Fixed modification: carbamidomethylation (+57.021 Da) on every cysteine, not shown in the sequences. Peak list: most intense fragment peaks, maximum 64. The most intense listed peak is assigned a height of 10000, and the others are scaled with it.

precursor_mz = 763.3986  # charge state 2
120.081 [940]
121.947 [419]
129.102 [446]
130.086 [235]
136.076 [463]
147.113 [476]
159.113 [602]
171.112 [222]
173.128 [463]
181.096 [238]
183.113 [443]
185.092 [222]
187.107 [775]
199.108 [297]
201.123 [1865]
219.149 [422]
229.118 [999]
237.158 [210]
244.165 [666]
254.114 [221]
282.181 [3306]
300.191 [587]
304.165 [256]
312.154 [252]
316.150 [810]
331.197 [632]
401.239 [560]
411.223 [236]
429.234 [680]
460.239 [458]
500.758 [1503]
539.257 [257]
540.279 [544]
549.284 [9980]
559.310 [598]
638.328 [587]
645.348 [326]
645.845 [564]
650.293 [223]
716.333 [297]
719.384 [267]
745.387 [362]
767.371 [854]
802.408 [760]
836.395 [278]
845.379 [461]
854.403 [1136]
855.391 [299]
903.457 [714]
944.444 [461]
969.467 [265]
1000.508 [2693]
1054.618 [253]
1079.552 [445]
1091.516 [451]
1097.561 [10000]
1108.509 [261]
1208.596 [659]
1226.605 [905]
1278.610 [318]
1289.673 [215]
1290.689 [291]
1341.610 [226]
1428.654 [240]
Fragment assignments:
ion	m/z
y1 +K	147.113
y2 +P	244.165
y3 +S	331.197
y4 +E	460.239
y5 +V	559.310
y6 +W	745.387
y7 +G	802.408
y8 +T	903.457
y9 +P	1000.508
y9(2+)	500.758
y10 +P	1097.561
y10(2+)	549.284
y11 +E	1226.605
b2 +LS	201.123
b3 +V	300.191
b4 +E	429.234
y1-H2O	129.102
y1-NH3	130.086
y10-H2O	1079.552
y10-H2O(2+)	540.279
y11-H2O	1208.596
b2-H2O	183.113
b3-H2O	282.181
b4-H2O	411.223
a2	173.128
a4	401.239
SV-CO internal	159.113
PT-CO internal	171.112
PT-H2O internal	181.096
SP internal	185.092
SV internal	187.107
PT internal	199.108
VE internal	229.118
SVE internal	316.150
PPTGW internal	539.257
PPTGWV internal	638.328
Leading candidate: LSVEPPTGWVESPK
Probability: 0.99
Modified residues: none
Elemental formula: C70H108N16O22
Precursor error: +0.2 ppm
Explained intensity: 81%

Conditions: The sample was obtained from Segatella baroniae B14. Sample conditions: strain: B14; material: cells; medium: M2-B. The enzyme used for digestion was trypsin. The instrument in this experiment was Q Exactive HF; ions were fragmented by HCD.